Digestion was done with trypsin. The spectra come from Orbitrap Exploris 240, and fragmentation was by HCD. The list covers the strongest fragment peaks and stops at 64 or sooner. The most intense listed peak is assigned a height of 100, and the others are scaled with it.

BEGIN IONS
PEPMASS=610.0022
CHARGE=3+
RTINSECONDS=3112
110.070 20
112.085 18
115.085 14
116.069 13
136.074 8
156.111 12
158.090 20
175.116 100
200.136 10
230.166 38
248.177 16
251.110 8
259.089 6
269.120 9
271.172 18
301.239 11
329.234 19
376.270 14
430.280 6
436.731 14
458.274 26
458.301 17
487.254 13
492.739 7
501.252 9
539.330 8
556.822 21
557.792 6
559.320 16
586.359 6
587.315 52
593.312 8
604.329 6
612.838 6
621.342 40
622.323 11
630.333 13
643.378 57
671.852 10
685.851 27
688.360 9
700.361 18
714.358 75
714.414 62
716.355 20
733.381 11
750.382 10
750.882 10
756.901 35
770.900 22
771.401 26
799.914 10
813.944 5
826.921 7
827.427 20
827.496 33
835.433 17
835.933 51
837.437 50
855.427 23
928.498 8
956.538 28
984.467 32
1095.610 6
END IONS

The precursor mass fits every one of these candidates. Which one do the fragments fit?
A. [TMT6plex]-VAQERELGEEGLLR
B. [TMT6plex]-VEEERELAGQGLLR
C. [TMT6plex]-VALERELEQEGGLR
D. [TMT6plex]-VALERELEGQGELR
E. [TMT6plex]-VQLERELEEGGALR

Option B.

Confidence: 99%
Ion assignments: y1 = 175.116, y4 = 458.301, y5 = 586.359, y6 = 643.378, y7 = 714.414, y8 = 827.496, y9 = 956.538, y10++ = 556.822, y11++ = 621.342, y13++ = 750.382, b1 = 329.234, b2 = 458.274, b3 = 587.315, b4 = 716.355, b5++ = 436.731, b6++ = 501.252, b7++ = 557.792, b8++ = 593.312, b10++ = 685.851, b11++ = 714.358, b12++ = 770.900, y1-NH3 = 158.090, y2-NH3 = 271.172, y10-NH3 = 1095.610, b5-NH3 = 855.427, b6-NH3 = 984.467, b6-NH3++ = 492.739, a1 = 301.239, a2 = 430.280, a3 = 559.320, a4 = 688.360, precursor-NH3+++ = 604.329, internal-EE = 259.089, immonium R-NH3 = 112.085, cleaved tag = 230.166, y13++ M+1 = 750.882, b12++ M+1 = 771.401